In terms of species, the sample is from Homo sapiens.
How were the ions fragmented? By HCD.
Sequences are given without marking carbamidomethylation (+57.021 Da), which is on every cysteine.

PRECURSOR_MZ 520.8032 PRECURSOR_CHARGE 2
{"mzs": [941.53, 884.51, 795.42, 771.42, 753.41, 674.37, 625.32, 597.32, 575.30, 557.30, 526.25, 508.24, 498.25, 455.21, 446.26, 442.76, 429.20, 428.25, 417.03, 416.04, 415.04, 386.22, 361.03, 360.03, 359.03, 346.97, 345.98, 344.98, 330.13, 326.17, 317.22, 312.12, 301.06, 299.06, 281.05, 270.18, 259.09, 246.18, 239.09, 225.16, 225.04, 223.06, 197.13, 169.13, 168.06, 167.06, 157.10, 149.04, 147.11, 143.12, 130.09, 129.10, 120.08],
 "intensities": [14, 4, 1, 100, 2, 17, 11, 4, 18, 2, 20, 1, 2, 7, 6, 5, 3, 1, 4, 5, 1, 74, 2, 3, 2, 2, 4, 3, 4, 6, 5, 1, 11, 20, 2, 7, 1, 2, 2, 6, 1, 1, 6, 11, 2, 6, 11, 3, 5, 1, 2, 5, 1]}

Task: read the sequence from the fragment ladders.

Precursor m/z = 520.8032, charge = 2+, neutral mass = 1039.592 Da.

y-ion ladder, read starting at the C-terminus, from H2O plus a proton (19.018):
y1 147.11: +128.09 = K
y2 246.18: +99.07 = V
y3 317.22: +71.04 = A
y4 446.26: +129.04 = E
y5 575.30: +129.04 = E
y6 674.37: +99.07 = V
y7 771.42: +97.05 = P
y8 884.51: +113.09 = L/I
y9 941.53: +57.02 = G
Taking the last y ion from MH+ leaves 99.07 = V

b ladder from the N-terminus, baseline proton = 1.007:
b? 157.10: +156.09 = a gap that fits R, or G + V (order open)
b? 270.18: +113.08 = L/I
b? 795.42: +525.24 = residues not identified by this step
From the last b ion up to MH+ less water: 227.17 = a gap that fits K + V (order open)

The peptide in the match is VGLPVEEAVK, at 1039.591 Da by calculation. These steps cannot tell L from I.

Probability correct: 99%
Matched peaks: 129.10 is a2+; 130.09 is y1-NH3+; 147.11 is y1+; 157.10 is b2+; 169.13 is int PV-CO; 197.13 is int PV; 246.18 is y2+; 259.09 is int EE; 270.18 is b3+; 312.12 is int EEA-H2O; 317.22 is y3+; 326.17 is int PVE; 330.13 is int EEA; 386.22 is y7++; 428.25 is y4-H2O+; 429.20 is int VEEA; 442.76 is y8++; 446.26 is y4+; 455.21 is int PVEE; 526.25 is int PVEEA; 557.30 is y5-H2O+; 575.30 is y5+; 625.32 is int PVEEAV; 674.37 is y6+; 753.41 is y7-H2O+; 771.42 is y7+; 795.42 is b8+; 884.51 is y8+; 941.53 is y9+